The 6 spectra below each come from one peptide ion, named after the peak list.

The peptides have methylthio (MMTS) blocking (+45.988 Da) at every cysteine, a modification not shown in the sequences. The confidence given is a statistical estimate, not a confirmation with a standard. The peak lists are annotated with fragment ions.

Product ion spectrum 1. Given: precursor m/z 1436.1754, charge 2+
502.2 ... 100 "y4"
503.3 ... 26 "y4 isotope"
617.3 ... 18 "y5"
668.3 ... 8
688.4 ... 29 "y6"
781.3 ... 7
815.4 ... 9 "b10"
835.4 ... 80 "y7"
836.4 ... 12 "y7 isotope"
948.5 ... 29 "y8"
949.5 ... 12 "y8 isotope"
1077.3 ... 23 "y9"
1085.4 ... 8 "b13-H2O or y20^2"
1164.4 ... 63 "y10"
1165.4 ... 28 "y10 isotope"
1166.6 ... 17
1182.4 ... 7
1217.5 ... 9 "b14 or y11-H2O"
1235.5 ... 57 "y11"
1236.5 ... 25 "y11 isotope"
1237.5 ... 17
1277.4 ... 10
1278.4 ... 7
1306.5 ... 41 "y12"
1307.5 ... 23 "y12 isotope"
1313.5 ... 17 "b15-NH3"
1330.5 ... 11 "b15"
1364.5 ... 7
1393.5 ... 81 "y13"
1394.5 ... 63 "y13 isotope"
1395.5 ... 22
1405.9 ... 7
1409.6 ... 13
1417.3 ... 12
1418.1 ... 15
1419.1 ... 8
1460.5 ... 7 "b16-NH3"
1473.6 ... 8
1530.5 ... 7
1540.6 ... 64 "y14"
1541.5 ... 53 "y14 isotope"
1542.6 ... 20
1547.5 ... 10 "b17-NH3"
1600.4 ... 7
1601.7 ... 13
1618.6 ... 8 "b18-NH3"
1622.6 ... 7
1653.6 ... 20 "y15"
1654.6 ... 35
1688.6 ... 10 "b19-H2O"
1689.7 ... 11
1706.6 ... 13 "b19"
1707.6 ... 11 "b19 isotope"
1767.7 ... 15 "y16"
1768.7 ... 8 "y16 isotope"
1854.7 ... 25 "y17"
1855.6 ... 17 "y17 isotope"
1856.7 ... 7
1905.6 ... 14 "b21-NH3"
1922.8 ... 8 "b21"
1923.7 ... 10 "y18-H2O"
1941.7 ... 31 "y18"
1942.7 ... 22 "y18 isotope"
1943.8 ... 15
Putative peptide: GSGGSGANNLNSSNLFSAASEIFADPVMR at M+1
Assignment confidence: 98%
Mods: none; Stretches of unproven order: G1-L10, P26-R29

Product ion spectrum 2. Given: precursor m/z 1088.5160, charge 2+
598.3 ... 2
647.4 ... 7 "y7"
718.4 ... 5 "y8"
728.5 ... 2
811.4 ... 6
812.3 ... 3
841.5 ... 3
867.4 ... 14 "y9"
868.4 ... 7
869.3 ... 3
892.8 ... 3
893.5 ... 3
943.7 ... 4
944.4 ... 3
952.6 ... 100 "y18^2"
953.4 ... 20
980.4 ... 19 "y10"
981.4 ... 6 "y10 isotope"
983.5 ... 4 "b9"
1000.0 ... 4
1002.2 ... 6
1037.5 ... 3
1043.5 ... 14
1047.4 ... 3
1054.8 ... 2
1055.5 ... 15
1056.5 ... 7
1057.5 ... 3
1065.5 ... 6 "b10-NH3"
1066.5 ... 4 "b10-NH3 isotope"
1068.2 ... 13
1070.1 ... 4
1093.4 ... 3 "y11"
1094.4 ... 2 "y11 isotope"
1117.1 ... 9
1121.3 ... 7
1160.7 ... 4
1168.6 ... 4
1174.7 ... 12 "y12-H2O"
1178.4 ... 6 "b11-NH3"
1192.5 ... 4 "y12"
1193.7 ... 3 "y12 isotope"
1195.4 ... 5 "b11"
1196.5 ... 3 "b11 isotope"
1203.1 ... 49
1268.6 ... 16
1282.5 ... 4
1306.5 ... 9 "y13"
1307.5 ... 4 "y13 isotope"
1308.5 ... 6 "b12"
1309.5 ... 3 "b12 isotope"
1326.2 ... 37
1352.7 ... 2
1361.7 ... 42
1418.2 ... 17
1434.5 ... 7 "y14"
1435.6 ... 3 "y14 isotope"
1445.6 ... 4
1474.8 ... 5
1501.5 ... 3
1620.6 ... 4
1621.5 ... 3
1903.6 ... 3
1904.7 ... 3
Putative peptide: DGVPADWQNVILCAGASDGIK at M+1
Assignment confidence: 98%
Mods: only the fixed ones; Stretches of unproven order: D1-V3, P4-W7, G15-K21

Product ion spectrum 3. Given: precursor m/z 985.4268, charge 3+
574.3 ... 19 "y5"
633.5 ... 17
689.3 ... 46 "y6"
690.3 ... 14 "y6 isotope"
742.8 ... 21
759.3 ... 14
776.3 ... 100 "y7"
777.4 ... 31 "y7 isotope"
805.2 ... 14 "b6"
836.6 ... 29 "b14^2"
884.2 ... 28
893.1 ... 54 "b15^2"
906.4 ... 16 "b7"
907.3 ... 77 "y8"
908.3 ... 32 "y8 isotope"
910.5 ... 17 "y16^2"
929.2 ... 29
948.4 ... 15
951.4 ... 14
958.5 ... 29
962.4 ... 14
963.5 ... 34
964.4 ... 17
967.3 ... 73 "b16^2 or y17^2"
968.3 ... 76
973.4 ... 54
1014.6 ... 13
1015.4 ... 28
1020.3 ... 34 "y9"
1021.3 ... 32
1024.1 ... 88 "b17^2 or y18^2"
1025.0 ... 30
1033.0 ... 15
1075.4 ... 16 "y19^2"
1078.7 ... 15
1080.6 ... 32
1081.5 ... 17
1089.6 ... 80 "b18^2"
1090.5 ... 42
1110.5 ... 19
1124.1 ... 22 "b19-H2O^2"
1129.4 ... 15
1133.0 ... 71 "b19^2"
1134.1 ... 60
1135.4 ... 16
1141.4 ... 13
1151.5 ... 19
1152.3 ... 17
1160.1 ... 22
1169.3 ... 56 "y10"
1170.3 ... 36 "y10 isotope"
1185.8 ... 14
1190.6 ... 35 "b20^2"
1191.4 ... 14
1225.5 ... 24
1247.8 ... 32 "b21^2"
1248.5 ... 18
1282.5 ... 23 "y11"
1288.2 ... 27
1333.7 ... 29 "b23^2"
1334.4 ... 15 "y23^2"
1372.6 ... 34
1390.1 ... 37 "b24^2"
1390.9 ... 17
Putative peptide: REDYQLTDISDDGYLCLMSDNGDLR at M+1
Assignment confidence: 99%
Mods: only the fixed ones; Stretches of unproven order: R1-E2, D3-L6, D8-I9, S10-Y14, G22-D23

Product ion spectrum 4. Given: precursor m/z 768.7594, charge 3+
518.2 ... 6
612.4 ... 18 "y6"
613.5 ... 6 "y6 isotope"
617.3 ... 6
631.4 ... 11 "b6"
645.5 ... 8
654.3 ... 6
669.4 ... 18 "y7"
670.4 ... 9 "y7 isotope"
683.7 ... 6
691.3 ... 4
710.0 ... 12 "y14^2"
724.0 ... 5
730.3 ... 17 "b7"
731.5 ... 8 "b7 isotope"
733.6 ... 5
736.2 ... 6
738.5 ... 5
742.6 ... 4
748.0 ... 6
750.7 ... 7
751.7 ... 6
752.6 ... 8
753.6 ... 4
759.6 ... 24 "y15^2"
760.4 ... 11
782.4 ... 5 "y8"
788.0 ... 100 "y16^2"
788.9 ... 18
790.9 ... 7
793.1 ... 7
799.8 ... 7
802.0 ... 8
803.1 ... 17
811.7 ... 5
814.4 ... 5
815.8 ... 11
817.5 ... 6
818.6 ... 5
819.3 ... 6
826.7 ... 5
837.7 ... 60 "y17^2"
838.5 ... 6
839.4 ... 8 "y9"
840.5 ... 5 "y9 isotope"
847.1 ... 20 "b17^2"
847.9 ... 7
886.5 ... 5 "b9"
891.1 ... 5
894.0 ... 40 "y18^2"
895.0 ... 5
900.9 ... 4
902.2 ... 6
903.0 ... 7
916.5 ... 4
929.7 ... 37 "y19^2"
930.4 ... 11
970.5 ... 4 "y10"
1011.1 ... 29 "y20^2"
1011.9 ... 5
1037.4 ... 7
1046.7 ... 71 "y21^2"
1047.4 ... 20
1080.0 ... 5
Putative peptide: LVAYAIVGVEPSIMGIGPSPAIK with a sodium ion in place of a proton (+21.982 Da); the site is not settled
Assignment confidence: 90%

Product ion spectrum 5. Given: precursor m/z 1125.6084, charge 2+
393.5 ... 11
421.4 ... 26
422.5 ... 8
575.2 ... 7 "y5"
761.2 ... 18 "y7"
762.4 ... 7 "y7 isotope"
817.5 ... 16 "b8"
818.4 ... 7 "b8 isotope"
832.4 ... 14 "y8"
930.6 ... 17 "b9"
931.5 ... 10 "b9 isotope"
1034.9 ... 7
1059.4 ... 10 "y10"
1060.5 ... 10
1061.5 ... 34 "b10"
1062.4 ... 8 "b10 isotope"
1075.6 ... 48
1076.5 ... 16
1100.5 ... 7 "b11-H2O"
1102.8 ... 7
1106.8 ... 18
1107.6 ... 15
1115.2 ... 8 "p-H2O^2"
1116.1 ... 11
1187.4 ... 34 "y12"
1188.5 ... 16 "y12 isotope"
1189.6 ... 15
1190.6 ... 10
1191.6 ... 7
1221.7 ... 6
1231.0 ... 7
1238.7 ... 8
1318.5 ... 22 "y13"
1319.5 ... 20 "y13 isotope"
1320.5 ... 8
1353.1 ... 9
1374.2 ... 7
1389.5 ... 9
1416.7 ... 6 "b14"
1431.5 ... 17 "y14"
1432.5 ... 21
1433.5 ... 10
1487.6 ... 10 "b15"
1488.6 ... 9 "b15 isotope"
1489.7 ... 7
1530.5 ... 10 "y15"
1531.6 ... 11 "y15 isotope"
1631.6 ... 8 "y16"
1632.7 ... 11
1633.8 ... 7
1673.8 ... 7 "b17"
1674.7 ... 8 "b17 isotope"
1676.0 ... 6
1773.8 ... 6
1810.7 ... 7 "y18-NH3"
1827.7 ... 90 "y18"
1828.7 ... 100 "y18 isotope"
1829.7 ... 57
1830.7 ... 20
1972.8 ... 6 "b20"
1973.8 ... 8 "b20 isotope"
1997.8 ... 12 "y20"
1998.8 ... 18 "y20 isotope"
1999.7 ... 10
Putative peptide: HLGIPVTVLMGANLAGEVAEEK at M+2
Assignment confidence: 95%
Mods: none; Stretches of unproven order: H1-L2, G3-I4, P5-V6, G11-A12, N13-L14, G16-E17, V18-E20, E21-K22

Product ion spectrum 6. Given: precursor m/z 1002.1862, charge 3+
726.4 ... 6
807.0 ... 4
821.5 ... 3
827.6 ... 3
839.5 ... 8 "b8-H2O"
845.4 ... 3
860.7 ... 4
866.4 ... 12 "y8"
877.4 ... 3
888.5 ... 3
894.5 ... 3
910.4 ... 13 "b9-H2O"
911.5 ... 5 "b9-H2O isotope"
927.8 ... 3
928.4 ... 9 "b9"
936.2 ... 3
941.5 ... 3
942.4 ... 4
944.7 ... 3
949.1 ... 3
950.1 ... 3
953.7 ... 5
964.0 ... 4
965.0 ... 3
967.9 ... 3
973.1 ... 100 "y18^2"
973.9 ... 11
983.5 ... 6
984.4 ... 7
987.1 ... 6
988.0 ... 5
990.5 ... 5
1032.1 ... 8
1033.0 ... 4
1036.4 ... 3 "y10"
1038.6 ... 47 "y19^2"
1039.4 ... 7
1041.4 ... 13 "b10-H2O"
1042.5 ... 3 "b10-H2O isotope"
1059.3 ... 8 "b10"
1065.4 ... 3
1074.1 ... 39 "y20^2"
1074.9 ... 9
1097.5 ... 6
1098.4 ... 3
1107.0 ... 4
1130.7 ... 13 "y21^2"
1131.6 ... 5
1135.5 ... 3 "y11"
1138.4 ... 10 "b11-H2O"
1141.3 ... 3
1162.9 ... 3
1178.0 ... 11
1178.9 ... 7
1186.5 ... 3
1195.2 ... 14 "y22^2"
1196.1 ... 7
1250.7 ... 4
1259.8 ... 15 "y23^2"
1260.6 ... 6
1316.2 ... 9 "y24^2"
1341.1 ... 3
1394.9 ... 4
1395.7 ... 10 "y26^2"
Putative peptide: TIGTLEEIAMPQNGIYHVGISALSDAFR at M+1
Assignment confidence: 90%
Mods: none; Stretches of unproven order: T1-I2, G3-T4, P11-H17, G19-I20, S21-R28

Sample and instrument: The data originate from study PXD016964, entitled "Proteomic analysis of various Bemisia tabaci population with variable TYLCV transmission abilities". Sample from Bemisia tabaci. Whole-body proteomes of nine laboratory-reared whitefly populations from two cryptic species (MEAM1 and MED) differing in their ability to transmit Tomato yellow leaf curl virus were compared. The aim was to find insect and bacterial symbiont proteins associated with efficient virus transmission, with three biological and three technical replicates per population. The sample: material: whole adult insects; medium: cotton seedlings. Digestion enzyme: trypsin. Which instrument? LTQ Orbitrap Velos. The fragment scans are low resolution (about ±0.5 m/z).